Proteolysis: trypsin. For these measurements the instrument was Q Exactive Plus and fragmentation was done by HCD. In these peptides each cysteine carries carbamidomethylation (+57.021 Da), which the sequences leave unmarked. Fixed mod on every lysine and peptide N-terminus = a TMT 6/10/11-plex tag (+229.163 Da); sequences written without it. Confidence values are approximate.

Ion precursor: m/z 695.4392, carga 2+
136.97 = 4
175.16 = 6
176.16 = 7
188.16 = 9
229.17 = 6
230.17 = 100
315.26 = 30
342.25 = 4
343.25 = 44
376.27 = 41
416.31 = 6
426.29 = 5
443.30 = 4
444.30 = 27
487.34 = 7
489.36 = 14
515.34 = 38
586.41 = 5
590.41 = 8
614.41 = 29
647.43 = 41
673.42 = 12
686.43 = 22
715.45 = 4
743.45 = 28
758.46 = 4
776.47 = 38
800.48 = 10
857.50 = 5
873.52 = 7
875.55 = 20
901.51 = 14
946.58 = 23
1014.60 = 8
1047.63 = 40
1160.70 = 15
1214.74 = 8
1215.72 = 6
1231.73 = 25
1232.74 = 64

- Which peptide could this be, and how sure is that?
  LTAVEGTLK, 99%

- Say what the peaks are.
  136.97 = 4 n/a
175.16 = 6 n/a
176.16 = 7 n/a
188.16 = 9 n/a
229.17 = 6 n/a
230.17 = 100 whole tag
315.26 = 30 a1
342.25 = 4 n/a
343.25 = 44 b1
376.27 = 41 y1
416.31 = 6 a2
426.29 = 5 b2-H2O
443.30 = 4 n/a
444.30 = 27 b2
487.34 = 7 a3
489.36 = 14 y2
515.34 = 38 b3
586.41 = 5 a4
590.41 = 8 y3
614.41 = 29 b4
647.43 = 41 y4
673.42 = 12 n/a
686.43 = 22 prec-H2O^2+
715.45 = 4 a5
743.45 = 28 b5
758.46 = 4 y5-H2O
776.47 = 38 y5
800.48 = 10 b6
857.50 = 5 n/a
873.52 = 7 a7
875.55 = 20 y6
901.51 = 14 b7
946.58 = 23 y7
1014.60 = 8 b8
1047.63 = 40 y8
1160.70 = 15 n/a
1214.74 = 8 n/a
1215.72 = 6 n/a
1231.73 = 25 n/a
1232.74 = 64 n/a

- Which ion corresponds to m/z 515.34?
  The peak at m/z 515.34 is the ion b3, which here means the first 3 residues (LTA), charge 1+.

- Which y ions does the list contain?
  y1, y2, y3, y4, y5, y6, y7 and y8.